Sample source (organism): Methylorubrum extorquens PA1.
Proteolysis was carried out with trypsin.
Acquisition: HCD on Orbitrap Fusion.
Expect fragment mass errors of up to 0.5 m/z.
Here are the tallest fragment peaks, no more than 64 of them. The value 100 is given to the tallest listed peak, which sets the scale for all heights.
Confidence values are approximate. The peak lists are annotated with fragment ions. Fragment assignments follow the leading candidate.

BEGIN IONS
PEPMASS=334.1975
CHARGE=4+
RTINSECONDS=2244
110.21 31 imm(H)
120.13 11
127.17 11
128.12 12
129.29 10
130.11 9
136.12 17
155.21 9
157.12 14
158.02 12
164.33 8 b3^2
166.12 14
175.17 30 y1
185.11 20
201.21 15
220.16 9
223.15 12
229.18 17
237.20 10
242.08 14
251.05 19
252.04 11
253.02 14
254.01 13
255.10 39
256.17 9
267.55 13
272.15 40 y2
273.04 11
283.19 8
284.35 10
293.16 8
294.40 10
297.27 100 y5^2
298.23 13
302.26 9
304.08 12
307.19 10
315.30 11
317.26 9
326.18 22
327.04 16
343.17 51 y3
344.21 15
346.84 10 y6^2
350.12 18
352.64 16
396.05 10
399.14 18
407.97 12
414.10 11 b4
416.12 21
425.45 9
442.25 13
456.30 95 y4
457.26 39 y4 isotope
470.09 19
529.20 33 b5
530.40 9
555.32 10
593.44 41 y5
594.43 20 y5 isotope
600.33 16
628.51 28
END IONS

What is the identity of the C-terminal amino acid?
That is arginine (R).

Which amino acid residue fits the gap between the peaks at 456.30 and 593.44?
The gap equals 137.14 and corresponds to histidine (H), which has a residue mass of 137.06.

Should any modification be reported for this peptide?
No, none.

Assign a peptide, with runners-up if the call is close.
IRGSDLVHLAPR [99%]

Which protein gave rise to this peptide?
Uncharacterized protein (TK0001_5815, A0A2N9AYH6), residues 220 to 231 (not unique: other genes encoding it, 2).

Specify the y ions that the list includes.
y1, y2, y3, y4, y5 and y6.

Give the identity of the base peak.
For m/z 297.27, the assignment is y5^2: the last 5 residues (HLAPR), charge 2+.

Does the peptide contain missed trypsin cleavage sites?
Yes, 1: after R2.